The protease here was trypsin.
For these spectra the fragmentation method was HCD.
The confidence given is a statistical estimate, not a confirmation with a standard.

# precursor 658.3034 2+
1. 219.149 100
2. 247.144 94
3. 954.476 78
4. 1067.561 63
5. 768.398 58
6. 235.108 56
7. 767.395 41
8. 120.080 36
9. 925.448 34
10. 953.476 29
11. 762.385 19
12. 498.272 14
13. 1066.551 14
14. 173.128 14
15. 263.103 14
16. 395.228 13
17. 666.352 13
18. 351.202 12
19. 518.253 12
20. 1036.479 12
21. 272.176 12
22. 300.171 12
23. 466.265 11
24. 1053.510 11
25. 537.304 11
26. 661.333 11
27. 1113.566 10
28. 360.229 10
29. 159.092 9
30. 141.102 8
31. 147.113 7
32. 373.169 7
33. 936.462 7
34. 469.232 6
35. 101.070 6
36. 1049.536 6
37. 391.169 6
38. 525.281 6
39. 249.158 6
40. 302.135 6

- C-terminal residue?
  Lysine, written K.

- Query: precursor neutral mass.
  It comes to 1314.592 Da, via (m/z − 1.00728) × 2.

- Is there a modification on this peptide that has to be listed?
  No.

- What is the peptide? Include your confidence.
  DFQYTYFGFK
Conf.: 99%
Runners-up: none

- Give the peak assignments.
  101.070 (imm(Q)) | 120.080 (imm(F)) | 147.113 (y1) | 235.108 (a2) | 263.103 (b2) | 351.202 (y3) | 498.272 (y4) | 518.253 (y8-H2O^2) | 661.333 (y5) | 762.385 (y6) | 925.448 (y7) | 1036.479 (y8-NH3) | 1053.510 (y8)

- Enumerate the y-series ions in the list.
  y1, y3, y4, y5, y6, y7 and y8.

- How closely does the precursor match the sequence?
  Calculated m/z 658.3033 implies an error of +0.1 ppm.

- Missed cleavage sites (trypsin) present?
  No missed cleavages.

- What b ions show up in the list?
  b2.